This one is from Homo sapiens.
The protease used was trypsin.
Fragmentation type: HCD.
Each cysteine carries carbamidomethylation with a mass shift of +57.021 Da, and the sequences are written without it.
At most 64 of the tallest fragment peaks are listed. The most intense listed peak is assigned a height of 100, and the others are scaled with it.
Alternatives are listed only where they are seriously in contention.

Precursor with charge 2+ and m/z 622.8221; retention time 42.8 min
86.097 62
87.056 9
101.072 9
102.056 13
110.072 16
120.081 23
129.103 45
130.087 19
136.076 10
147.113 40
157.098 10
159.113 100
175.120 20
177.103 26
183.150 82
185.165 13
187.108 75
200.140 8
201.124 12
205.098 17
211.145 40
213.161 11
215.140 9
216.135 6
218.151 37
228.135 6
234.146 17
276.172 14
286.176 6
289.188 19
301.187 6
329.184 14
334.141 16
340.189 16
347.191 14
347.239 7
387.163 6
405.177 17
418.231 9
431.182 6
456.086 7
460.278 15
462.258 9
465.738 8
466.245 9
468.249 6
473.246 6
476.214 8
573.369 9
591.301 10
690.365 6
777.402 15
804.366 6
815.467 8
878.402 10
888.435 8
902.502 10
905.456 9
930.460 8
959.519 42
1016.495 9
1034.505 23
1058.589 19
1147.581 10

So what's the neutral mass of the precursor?
The value is 1243.630 Da, the product of (m/z − 1.00728) and 2.

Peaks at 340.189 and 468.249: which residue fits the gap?
The observed gap, 128.060, agrees with the residue mass of glutamine (Q), 128.059.

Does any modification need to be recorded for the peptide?
No, there is none to report.

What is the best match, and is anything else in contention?
PLEQSVEDLSK
Certainty: high

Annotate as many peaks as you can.
147.113: y1, 234.146: y2, 462.258: y4, 591.301: y5, 690.365: y6, 777.402: y7, 905.456: y8, 1034.505: y9, 1147.581: y10, 211.145: b2, 340.189: b3, 468.249: b4, 129.103: y1-H2O, 130.087: y1-NH3, 216.135: y2-H2O, 888.435: y8-NH3, 1016.495: y9-H2O, 183.150: a2, 86.097: imm(L/I), 101.072: imm(Q), 102.056: imm(E)

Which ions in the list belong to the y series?
y1, y2, y4, y5, y6, y7, y8, y9 and y10.

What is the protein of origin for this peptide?
Formin-like protein 1 (FMNL1, O95466), residues 180 to 190.

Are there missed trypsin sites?
There are none.